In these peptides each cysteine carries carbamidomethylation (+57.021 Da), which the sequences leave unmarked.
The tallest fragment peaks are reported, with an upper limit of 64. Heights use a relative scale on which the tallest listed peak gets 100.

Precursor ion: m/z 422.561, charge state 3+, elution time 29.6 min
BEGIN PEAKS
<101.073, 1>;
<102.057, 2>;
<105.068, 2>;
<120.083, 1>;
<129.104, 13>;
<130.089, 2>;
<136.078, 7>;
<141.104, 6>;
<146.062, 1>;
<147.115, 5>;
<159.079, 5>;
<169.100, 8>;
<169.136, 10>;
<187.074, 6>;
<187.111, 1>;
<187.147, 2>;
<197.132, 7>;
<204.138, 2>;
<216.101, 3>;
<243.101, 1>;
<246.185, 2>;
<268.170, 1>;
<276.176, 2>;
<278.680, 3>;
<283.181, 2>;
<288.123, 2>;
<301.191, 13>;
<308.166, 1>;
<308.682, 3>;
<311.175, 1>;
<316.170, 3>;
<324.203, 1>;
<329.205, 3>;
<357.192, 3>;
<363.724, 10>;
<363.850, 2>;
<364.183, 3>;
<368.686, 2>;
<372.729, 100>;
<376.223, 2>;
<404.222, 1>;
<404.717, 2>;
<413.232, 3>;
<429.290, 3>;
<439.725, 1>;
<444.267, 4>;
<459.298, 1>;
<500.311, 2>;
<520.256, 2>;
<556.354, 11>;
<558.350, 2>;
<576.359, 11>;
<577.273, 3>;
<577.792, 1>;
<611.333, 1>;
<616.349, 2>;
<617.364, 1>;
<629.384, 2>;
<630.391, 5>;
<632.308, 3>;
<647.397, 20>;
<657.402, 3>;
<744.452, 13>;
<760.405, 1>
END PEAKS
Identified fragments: 147.12 = y1 +K, 376.22 = y3 +TQ, 617.36 = y5 +QL, 357.19 = b3 +RAE, 520.26 = b4 +Y, 129.10 = y1-H2O, 130.09 = y1-NH3, 101.07 = imm Q, 102.06 = imm E, 136.08 = imm Y
Best hit: RAEYEQLTQK
Chance of being right: 90%
Modified residues: none; Molecular formula: C54H88N16O19; Share of listed intensity explained: 11%; Cleavages seen: 5 of 9; From protein: Chromosome partition protein Smc (smc, A0A2X0QQ28); Taxon: Brochothrix thermosphacta; Order not shown by the fragments: R1-E3, Q6-L7, T8-Q9
Apparently also in the isolation window: VPAFKPGK (2+, m/z 422.26): 197.13 = b2, 204.14 = y2, 268.17 = b3, 301.19 = y3, 576.36 = y5, 647.40 = y6, 744.45 = y7

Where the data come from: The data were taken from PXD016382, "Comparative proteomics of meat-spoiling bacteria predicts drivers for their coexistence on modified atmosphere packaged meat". enzyme=trypsin. Measured on Q Exactive HF-X (HCD).